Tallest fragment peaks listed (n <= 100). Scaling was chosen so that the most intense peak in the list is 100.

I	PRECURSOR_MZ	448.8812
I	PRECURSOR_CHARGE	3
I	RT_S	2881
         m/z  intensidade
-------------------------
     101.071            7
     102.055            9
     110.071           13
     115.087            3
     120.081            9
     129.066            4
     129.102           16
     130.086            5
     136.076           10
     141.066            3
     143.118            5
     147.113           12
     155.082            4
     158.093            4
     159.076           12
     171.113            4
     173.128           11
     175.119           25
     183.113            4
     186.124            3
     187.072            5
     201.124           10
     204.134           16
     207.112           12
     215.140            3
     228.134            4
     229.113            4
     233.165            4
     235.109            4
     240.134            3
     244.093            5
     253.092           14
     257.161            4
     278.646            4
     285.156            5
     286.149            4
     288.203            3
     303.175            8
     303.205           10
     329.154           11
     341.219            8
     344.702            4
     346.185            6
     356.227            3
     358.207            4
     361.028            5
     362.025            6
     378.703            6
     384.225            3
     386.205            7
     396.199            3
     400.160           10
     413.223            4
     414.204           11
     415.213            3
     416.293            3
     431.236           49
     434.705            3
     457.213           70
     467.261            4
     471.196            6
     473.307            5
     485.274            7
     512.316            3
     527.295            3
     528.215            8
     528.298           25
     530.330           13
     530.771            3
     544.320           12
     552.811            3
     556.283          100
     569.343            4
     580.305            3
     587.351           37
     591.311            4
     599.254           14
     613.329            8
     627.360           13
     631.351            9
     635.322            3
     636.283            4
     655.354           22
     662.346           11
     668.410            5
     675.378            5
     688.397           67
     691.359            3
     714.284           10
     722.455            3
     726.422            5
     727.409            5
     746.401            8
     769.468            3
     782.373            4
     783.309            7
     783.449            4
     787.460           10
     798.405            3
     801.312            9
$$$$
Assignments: 101.071: imm. Q; 110.071: imm. H; 120.081: imm. F; 158.093: y(1)-NH3; 175.119: y(1); 244.093: internal GAD; 253.092: b(2); 286.149: y(2)-NH3; 303.175: y(2); 400.160: b(3); 413.223: y(3)-H2O; 414.204: y(3)-NH3; 431.236: y(3); 471.196: b(4); 527.295: y(4)-NH3; 528.215: b(5); 544.320: y(4); 599.254: b(6); 631.351: y(5); 714.284: b(7); 783.309: b(8)-H2O; 801.312: b(8)
Candidate: DHFAGADSLQQR 99%
Calculated monoisotopic mass: 1343.6218 Da; Precursor mass error: -0.0 ppm; Matched intensity: 25%; Backbone bonds with an ion: 10 of 11; Order taken from the database: D1-H2
Likely co-fragmented peptide: RGDQVVTGGGLVGK/3 at m/z 448.25, with 147.113: y(1); 204.134: y(2); 329.154: b(3); 457.213: b(4); 473.307: y(5); 530.330: y(6); 556.283: b(5); 587.351: y(7); 655.354: b(6); 688.397: y(8); 787.460: y(9)

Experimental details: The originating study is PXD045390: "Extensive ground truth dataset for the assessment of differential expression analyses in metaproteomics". Digestion was done with trypsin. Tandem mass spectra were obtained on Orbitrap Exploris 480 by means of HCD fragmentation.